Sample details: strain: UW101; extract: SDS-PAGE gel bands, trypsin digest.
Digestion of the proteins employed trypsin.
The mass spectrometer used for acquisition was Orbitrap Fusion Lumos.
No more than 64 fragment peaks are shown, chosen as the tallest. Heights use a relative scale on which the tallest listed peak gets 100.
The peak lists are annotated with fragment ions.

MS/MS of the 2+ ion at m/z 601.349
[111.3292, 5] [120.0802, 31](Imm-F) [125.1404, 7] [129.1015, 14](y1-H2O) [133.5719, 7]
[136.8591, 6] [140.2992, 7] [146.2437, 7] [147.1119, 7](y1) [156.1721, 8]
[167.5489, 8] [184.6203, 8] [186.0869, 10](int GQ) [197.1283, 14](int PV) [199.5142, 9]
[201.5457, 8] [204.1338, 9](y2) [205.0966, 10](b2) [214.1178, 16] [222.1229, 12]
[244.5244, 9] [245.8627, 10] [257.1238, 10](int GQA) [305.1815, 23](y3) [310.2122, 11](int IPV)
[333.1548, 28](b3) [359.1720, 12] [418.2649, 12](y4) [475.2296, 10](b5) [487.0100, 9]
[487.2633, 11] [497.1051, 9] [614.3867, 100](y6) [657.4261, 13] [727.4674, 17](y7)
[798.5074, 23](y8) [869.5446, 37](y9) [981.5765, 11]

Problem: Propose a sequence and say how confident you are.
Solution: FGQAAIPVITGK
Confidence: near certain

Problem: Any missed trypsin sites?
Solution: The peptide contains none.